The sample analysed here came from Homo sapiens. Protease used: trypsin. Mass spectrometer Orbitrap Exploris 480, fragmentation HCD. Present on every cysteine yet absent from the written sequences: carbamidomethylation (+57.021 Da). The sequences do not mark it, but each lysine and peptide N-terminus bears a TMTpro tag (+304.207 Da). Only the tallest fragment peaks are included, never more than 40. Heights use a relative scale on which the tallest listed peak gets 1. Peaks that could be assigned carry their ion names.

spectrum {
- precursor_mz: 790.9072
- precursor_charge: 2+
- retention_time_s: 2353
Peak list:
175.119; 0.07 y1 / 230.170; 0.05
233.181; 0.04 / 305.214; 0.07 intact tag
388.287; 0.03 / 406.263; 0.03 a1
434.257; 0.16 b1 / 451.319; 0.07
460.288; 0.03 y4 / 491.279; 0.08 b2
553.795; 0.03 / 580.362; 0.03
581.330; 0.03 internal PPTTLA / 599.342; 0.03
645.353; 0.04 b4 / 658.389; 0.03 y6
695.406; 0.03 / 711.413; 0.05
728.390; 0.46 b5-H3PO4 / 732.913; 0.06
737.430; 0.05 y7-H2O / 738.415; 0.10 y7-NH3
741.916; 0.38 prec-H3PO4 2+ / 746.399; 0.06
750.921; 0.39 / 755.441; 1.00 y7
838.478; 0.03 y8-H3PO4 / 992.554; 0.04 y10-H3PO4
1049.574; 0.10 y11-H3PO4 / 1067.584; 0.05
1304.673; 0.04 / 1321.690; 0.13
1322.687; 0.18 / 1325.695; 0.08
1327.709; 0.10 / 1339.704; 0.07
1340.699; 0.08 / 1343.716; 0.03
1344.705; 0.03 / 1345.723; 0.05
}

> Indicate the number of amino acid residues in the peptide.
It has 12 residues.

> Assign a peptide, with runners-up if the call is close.
EGPGT(ph)PPTTLAR
Estimated confidence: 99%
Other possibilities: none

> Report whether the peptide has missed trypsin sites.
No.